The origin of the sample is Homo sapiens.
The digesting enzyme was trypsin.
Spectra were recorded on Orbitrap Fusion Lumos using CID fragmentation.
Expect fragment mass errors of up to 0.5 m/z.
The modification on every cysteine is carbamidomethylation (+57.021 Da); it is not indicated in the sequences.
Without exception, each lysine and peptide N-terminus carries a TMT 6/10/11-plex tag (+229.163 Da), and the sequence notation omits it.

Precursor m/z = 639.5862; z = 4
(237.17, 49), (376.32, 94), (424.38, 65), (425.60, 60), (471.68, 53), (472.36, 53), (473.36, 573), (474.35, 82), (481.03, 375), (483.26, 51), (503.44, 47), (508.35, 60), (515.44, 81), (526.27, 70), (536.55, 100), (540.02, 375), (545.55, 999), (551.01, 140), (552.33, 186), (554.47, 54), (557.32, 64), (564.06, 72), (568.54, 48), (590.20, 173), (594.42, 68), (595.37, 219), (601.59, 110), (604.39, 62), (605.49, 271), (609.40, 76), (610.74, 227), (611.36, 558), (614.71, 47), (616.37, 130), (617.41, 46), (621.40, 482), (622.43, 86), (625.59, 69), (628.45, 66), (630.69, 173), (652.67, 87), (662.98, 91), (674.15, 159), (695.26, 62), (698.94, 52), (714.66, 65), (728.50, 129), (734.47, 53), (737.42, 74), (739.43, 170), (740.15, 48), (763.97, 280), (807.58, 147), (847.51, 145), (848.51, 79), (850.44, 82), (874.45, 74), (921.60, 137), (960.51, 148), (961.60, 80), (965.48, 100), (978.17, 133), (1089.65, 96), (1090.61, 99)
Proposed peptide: MFTAGIDLMDMASDILQPK
Reliability: confident
Formula: C107[13C]8H189N23[15N]2O33S3
Explained intensity: 40%
Source protein: Delta(3,5)-Delta(2,4)-dienoyl-CoA isomerase, mitochondrial (ECH1, Q13011)
Position in protein: 113-131
Organism: Homo sapiens
Measured neutral mass: 2554.316 Da
Interpreted peaks: y2++ = 237.17, y1 = 376.32, y2 = 473.36, y2 13C = 474.35, b2 = 508.35, y7++ = 515.44, b8++ = 540.02, y8++ = 551.01, y3 = 601.59, b9++ = 605.49, b3 = 609.40, y9++ = 616.37, b10++ = 662.98, y10++ = 674.15, y4 = 714.66, b11++ = 728.50, b5 = 737.42, y11++ = 739.43, b12++ = 763.97, b13++ = 807.58, b6 = 850.44, b15++ = 921.60, b7 = 965.48, b16++ = 978.17, b18++ = 1090.61